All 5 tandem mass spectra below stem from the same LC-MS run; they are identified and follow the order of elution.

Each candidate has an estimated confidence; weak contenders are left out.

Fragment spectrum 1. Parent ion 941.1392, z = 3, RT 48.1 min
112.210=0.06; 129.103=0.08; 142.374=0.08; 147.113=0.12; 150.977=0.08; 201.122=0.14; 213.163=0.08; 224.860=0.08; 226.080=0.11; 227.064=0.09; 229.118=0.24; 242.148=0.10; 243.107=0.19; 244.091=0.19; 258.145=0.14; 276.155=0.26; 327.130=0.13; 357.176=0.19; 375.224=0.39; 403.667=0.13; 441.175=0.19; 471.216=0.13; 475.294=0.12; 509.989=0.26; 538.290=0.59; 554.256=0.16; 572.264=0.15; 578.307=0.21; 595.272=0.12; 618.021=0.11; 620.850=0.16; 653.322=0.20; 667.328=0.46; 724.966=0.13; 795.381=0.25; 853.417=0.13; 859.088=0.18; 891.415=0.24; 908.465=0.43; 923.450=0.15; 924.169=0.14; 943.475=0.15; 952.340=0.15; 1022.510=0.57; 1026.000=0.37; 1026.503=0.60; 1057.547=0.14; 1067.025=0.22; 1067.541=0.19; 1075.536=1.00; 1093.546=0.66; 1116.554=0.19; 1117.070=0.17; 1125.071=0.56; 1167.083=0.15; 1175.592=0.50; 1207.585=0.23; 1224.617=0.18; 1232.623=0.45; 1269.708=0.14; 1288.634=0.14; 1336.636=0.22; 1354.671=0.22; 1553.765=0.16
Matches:
* IDQNTVVTRQLSEENANLQEYVEK via the M+1 peak: good
Backbone bonds with an ion: 18 of 23
Taxon: Homo sapiens
Order not fixed by the main ion series: I1-D2, T8-Q10, L11-E13
Interpreted peaks:
y18(2+) 1075.536
y9 1093.546
y17(2+)+i 1026.503
y4 538.290
y8 1022.510
y19(2+) 1125.071
y20(2+) 1175.592
y5 667.328
y21(2+) 1232.623
y7 908.465
y3 375.224
y17(2+) 1026.000
y2 276.155
y6 795.381
b2 229.118
y10 1207.585
y18-NH3(2+) 1067.025
y11 1336.636
b10(2+) 578.307
b6-H2O 653.322
int. DQ 244.091
y19-NH3(2+) 1116.554
int. QN 243.107
b3 357.176
b5-H2O 554.256
b5 572.264
y20-NH3(2+) 1167.083
y2-H2O 258.145
a2 201.122
b4 471.216
y1 147.113
int. QL 242.148
y1-H2O 129.103

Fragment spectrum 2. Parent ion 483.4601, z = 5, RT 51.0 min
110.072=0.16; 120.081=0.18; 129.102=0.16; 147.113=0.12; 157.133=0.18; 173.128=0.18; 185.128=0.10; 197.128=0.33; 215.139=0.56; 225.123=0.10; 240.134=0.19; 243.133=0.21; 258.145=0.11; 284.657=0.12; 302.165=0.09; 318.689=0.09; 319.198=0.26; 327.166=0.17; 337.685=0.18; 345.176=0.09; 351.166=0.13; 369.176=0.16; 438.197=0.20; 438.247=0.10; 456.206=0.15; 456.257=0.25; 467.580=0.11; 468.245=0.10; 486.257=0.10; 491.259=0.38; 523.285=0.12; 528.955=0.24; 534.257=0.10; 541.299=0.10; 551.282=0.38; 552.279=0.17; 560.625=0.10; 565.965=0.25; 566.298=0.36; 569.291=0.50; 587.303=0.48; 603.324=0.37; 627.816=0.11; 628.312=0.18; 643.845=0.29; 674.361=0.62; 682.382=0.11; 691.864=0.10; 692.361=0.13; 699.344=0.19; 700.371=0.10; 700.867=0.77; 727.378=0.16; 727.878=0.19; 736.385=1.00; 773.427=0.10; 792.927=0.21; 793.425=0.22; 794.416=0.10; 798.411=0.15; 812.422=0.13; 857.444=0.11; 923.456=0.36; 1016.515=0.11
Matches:
* EKELSIELANIRDEVAFHTAK: firm
Precursor error: -0.3 ppm
Backbone bonds with an ion: 13 of 20
Taxon: Homo sapiens
Order not fixed by the main ion series: E1-K2, E3-S5, I11-E14, T19-A20
Interpreted peaks:
y13(2+) 736.385
y12(2+) 700.867
y6 674.361
int. EL-CO 215.139
b5-H2O 569.291
b5 587.303
y13(3+) 491.259
y5 603.324
y11(2+) 643.845
y3 319.198
y4 456.257
y14(3+) 528.955
y14(2+)+i 793.425
int. EL 243.133
y14(2+) 792.927
y13-NH3(2+) 727.878
b2-H2O 240.134
y6(2+) 337.685
int. LA-CO 157.133
Imm-F 120.081
y13-H2O(2+) 727.378
b3-H2O 369.176
Imm-H 110.072
y1-H2O 129.102
y12-H2O(2+)+i 692.361
y1 147.113
y15(2+) 857.444
y12(3+) 467.580
b6-H2O 682.382
b2 258.145
int. EL-H2O 225.123
y7 773.427
y12-H2O(2+) 691.864
int. LA 185.128
y4-H2O 438.247
y5(2+) 302.165

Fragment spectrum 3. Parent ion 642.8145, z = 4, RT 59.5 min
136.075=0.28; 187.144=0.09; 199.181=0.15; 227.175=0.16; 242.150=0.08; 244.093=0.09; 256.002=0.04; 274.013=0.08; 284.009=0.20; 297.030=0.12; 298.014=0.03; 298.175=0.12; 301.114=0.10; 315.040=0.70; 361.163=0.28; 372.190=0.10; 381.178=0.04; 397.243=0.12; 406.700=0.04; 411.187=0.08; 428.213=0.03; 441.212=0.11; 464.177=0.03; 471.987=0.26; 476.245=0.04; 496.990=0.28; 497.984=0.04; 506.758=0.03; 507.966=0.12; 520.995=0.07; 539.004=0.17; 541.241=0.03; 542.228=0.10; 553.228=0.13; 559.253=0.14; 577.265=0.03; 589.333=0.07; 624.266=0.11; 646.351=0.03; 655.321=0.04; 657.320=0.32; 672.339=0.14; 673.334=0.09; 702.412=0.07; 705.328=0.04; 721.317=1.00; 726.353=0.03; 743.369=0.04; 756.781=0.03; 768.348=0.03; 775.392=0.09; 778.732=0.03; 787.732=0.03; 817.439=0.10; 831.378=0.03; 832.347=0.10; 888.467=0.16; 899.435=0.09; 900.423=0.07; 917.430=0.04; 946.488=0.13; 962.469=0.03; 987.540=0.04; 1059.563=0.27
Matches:
* QEGLMIASSLLNEGYLQPAGDM[Oxidation]SK: good
Precursor error: +1.6 ppm
Backbone bonds with an ion: 10 of 23
Taxon: Homo sapiens
Order not fixed by the main ion series: Q1-L4, L10-Y15, L16-Q17, G20-D21, M22-K24
Interpreted peaks:
y7 721.317
y7-CH4SO 657.320
Imm-Y 136.075
y7(2+) 361.163
b5 559.253
b6 672.339
y5 553.228
y6 624.266
y8-NH3 832.347
int. NEG 301.114
b5-NH3 542.228
b9-H2O 899.435
int. AGD 244.093
b4-NH3 411.187
b9-NH3 900.423
b7 743.369
y3 381.178
b9 917.430
b4 428.213
b7-NH3 726.353
y9 962.469
b5-H2O 541.241
int. NEGY 464.177

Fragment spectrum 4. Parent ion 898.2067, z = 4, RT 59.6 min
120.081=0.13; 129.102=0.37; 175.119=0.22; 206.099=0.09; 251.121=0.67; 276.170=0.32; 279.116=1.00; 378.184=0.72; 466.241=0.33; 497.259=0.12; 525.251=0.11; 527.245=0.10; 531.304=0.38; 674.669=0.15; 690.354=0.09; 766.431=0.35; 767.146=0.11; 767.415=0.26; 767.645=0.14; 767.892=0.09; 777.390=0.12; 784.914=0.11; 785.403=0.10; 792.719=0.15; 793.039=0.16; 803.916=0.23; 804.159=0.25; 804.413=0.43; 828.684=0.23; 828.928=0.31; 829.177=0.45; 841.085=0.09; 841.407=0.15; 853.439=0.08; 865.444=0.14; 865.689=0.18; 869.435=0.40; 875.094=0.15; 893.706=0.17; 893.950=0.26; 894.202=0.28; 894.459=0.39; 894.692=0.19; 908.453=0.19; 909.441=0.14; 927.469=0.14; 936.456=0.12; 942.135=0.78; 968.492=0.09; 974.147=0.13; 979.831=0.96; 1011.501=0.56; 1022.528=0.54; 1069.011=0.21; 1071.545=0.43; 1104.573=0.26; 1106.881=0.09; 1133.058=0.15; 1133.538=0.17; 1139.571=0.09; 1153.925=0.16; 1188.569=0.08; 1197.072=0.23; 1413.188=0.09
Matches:
* MFVFKITTTKQQDHFFQAAFLEERDAWVR: firm
Precursor error: +0.0 ppm
Backbone bonds with an ion: 17 of 28
Taxon: Homo sapiens
Order not fixed by the main ion series: F16-E22, E23-D25, A26-V28
Interpreted peaks:
b2 279.116
y24(3+) 979.831
y23(3+) 942.135
b3 378.184
a2 251.121
y16(2+) 1011.501
y25(3+) 1022.528
y27(4+)+2i 829.177
y26(3+) 1071.545
y14(2+) 869.435
parent-NH3(4+)+2i 894.459
y4 531.304
b6 766.431
y7(2+) 466.241
int. FK 276.170
y27(4+)+i 828.928
parent-NH3(4+)+i 894.202
parent-NH3(4+) 893.950
y27(3+) 1104.573
y27(4+) 828.684
y26(4+) 803.916
y19(2+) 1197.072
y1 175.119
y17(2+) 1069.011
y22(3+) 908.453
y28(4+)+i 865.689
parent-H2O(4+) 893.706
y16(3+) 674.669
y18(2+) 1133.058
y28(4+) 865.444
Imm-F 120.081
a4 497.259
b4 525.251
b13(2+) 784.914
y6-NH3 785.403
y20(3+) 841.085
y19-NH3(2+) 1188.569
b14(2+) 853.439

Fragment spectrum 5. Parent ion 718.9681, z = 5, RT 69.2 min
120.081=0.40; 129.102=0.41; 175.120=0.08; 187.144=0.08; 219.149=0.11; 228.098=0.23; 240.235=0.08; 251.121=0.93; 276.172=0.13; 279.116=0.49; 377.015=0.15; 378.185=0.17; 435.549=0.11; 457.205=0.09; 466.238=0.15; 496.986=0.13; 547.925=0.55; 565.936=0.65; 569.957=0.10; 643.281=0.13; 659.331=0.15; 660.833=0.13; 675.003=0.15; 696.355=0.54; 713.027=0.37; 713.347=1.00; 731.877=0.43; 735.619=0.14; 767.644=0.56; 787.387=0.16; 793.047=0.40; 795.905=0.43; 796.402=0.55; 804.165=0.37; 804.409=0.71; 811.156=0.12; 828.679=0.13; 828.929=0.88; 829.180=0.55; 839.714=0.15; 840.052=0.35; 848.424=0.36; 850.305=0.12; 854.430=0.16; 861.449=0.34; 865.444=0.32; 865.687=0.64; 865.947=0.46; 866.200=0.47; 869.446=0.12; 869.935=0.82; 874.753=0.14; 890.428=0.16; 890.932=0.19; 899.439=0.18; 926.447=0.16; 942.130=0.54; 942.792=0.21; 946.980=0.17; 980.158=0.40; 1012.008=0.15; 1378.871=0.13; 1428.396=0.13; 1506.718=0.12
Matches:
* MFVFKITTTKQQDHFFQAAFLEERDAWVR via the M+1 peak: good
Backbone bonds with an ion: 11 of 28
Taxon: Homo sapiens
Order not fixed by the main ion series: M1-F2, F4-I6, T9-F15, F20-E22, E23-V28
Interpreted peaks:
a2 251.121
y13(2+)+i 796.402
y23(3+) 942.130
y11(2+) 696.355
b2 279.116
y13(2+) 795.905
y12(2+) 731.877
Imm-F 120.081
b3 378.185
y13-NH3(2+) 787.387
y7(2+) 466.238
y21(3+) 874.753
y10(2+) 660.833
y14(2+) 869.446
y1 175.120

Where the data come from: Derived from Homo sapiens. The protease used was trypsin. The spectra were recorded with HCD fragmentation.